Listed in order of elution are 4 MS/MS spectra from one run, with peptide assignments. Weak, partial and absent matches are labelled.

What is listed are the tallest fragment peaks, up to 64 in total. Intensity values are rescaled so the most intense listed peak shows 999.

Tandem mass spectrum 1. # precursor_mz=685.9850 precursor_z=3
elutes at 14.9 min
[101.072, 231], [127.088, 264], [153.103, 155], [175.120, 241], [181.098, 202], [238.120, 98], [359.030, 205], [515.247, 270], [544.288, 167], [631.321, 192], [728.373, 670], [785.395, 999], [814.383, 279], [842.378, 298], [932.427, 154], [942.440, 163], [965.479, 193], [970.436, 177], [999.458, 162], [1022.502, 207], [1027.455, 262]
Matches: {"QGDRGEAGAQGPM[Oxidation]GPSGP[Oxidation]AGAR": 0.20, "QGDRGEAGAQGP[Oxidation]MGPSGP[Oxidation]AGAR": 0.15}
Too few site-determining ions to place the modification firmly.
Annotation, taking the likeliest candidate: 101.072 -> a1, 175.120 -> y1, 515.247 -> y11 2+, 544.288 -> y6, 631.321 -> y7, 728.373 -> y8, 785.395 -> y9, 814.383 -> a9, 842.378 -> b9, 932.427 -> y10, 942.440 -> a10, 965.479 -> y11-CH4SO, 970.436 -> b10, 1022.502 -> y12-CH4SO, 1027.455 -> b11

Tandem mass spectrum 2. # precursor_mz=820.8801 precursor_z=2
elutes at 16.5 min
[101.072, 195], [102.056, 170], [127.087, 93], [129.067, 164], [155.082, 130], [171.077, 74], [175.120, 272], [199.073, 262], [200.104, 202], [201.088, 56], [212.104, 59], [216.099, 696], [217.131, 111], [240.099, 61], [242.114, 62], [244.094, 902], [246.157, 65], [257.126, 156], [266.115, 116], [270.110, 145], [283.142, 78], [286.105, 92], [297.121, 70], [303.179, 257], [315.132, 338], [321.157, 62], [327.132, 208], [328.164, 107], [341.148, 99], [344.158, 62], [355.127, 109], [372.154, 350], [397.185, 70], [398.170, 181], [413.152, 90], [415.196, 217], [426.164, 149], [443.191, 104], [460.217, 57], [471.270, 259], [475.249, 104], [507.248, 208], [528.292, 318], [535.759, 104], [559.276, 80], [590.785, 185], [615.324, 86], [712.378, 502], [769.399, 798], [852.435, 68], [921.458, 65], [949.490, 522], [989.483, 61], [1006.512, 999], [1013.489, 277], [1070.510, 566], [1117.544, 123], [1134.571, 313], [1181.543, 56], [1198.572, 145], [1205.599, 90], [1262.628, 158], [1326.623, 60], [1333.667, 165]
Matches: {"[Carbamidomethyl]-GEAGAQGPM[Oxidation]GPSGPAGAR": 0.45, "[Carbamidomethyl]-GEAGAQGP[Oxidation]MGPSGPAGAR": 0.15, "GE[Carbamidomethyl]AGAQGPM[Oxidation]GPSGPAGAR": 0.10}
Too few site-determining ions to place the modification firmly.
Annotation, taking the likeliest candidate: 101.072 -> immonium Q, 102.056 -> immonium E, 127.087 -> int(GP-CO), 129.067 -> int(AG), 155.082 -> int(GP), 175.120 -> y1, 200.104 -> int(AQ), 201.088 -> int(EA), 216.099 -> a2, 242.114 -> int(GPS), 244.094 -> b2, 246.157 -> y2, 257.126 -> int(GAQ), 283.142 -> int(QGP), 297.121 -> b3-H2O, 303.179 -> y3, 315.132 -> b3, 328.164 -> int(AGAQ), 344.158 -> a4, 372.154 -> b4, 415.196 -> a5, 443.191 -> b5, 471.270 -> y5, 475.249 -> y11-CH4SO 2+, 507.248 -> y11 2+, 528.292 -> y6, 535.759 -> y12 2+, 590.785 -> y13-H2O 2+, 615.324 -> y7, 712.378 -> y8, 769.399 -> y9, 852.435 -> y10-CH4SO, 949.490 -> y11-CH4SO, 1006.512 -> y12-CH4SO, 1013.489 -> y11, 1070.510 -> y12, 1134.571 -> y13-CH4SO, 1181.543 -> y13-NH3, 1198.572 -> y13, 1262.628 -> y15-CH4SO, 1326.623 -> y15, 1333.667 -> y16-CH4SO

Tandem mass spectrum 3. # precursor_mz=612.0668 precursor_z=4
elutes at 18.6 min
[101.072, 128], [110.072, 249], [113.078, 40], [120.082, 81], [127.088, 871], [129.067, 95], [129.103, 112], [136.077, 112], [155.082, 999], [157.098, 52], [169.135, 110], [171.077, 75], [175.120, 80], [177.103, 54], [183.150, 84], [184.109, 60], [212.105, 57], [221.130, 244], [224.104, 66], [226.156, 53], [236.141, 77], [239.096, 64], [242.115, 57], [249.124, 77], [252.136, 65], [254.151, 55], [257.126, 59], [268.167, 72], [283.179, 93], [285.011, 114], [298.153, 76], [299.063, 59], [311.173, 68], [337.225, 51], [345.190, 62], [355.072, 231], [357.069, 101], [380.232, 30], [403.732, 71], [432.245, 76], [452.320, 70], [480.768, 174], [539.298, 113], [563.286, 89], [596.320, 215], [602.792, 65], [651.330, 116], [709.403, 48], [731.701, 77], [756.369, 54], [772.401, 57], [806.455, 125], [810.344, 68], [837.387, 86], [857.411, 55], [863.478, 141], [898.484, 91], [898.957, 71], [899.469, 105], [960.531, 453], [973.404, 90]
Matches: {"GPVGPSGPPGKDGTSGHPGPIGPP[Oxidation]GPR": 0.55, "GPVGPSGPPGKDGTSGHPGPIGPPGP[Oxidation]R": 0.15}
Too few site-determining ions to place the modification firmly.
Annotation, taking the likeliest candidate: 110.072 -> immonium H, 127.088 -> a2, 129.103 -> int(VG-CO), 155.082 -> b2, 157.098 -> int(VG), 171.077 -> int(P[Oxidation]G), 175.120 -> y1, 224.104 -> int(GPS-H2O), 226.156 -> a3, 236.141 -> b3-H2O, 242.115 -> int(GPS), 252.136 -> int(GPP), 254.151 -> b3, 268.167 -> int(GPI), 283.179 -> a4, 311.173 -> b4, 380.232 -> int(PPGK), 403.732 -> y8 2+, 432.245 -> y9 2+, 480.768 -> y10 2+, 539.298 -> y5, 596.320 -> y6, 709.403 -> y7, 806.455 -> y8, 863.478 -> y9, 898.957 -> y19 2+, 960.531 -> y10

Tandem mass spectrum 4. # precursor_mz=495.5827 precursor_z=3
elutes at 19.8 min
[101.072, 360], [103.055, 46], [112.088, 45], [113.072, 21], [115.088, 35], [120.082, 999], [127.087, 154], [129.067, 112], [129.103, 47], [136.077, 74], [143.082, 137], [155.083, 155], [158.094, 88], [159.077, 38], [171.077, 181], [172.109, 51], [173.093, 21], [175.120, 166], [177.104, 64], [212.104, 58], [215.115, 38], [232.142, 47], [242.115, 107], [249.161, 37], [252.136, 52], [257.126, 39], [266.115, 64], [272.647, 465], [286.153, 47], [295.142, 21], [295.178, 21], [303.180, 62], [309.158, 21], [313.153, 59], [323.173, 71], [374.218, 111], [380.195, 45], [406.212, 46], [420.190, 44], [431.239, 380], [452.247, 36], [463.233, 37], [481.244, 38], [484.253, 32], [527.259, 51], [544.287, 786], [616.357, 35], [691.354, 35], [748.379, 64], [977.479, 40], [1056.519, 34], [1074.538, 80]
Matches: {"GAQGPPGATGFP[Oxidation]GAAGR": 0.90}
Bonds covered: 12 of 16; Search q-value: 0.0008; Organism: Homo sapiens
Annotation: 101.072 -> a2, 112.088 -> immonium R-NH3, 115.088 -> int(AA-CO), 120.082 -> immonium F, 127.087 -> int(GP-CO), 129.067 -> b2, 143.082 -> int(AA), 155.083 -> int(GP), 158.094 -> y1-NH3, 159.077 -> int(TG), 171.077 -> int(P[Oxidation]G), 173.093 -> int(AT), 175.120 -> y1, 215.115 -> y2-NH3, 232.142 -> y2, 242.115 -> int(P[Oxidation]GA), 252.136 -> int(GPP), 257.126 -> b3, 272.647 -> y6 2+, 286.153 -> y3-NH3, 303.180 -> y3, 309.158 -> int(GPPG), 313.153 -> int(P[Oxidation]GAA), 323.173 -> int(PPGA), 374.218 -> y4, 380.195 -> int(QGPP), 431.239 -> y5, 481.244 -> int(PPGATG), 527.259 -> y6-NH3, 544.287 -> y6, 691.354 -> y7, 748.379 -> y8, 977.479 -> y11, 1056.519 -> y12-H2O, 1074.538 -> y12

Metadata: Taxon: Homo sapiens. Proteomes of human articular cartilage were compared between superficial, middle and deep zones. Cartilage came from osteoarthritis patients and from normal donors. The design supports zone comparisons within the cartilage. Sample conditions: material: articular cartilage; extract: deep zone. The digesting enzyme was trypsin. The spectra were recorded on Q Exactive.